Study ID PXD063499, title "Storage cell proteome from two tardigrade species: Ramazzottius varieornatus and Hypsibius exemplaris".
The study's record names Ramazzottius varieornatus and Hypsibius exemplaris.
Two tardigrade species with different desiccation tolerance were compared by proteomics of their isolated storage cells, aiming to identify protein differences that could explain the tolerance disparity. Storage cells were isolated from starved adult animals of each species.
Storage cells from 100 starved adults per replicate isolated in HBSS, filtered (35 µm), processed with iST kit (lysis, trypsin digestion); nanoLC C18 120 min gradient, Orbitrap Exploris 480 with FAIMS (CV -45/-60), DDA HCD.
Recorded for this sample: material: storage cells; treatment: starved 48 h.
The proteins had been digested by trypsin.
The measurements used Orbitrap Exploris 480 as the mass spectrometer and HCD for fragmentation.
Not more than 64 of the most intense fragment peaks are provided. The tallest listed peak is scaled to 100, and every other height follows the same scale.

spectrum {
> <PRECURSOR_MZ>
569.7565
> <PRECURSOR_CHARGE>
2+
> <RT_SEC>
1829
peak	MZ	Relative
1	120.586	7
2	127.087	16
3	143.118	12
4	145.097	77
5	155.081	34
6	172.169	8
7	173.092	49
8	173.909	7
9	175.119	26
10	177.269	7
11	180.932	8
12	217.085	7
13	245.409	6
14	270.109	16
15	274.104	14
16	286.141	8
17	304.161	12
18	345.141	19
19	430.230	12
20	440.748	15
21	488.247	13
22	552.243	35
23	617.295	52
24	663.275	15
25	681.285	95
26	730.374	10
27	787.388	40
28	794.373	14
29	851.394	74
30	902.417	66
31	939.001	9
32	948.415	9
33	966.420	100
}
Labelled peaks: 175.119: y1 +R; 304.161: y2 +E; 552.243: y4 +M(ox)T; 681.285: y5 +E; 794.373: y6 +L; 851.394: y7 +G; 966.420: y8 +D; 173.092: b2 +AT; 345.141: b4 +DG; 488.247: y4-CH4SO; 663.275: y5-H2O; 730.374: y6-CH4SO; 902.417: y8-CH4SO; 948.415: y8-H2O; 155.081: b2-H2O; 270.109: b3-H2O; 145.097: a2; 274.104: internal TDG; 286.141: internal DGL
Peptide call: ATDGLEM(ox)TER, confident
Formula: C44H75N13O20S | Precursor mass error: +1.1 ppm | Order not fixed by the main ion series: A1-T2, M7-T8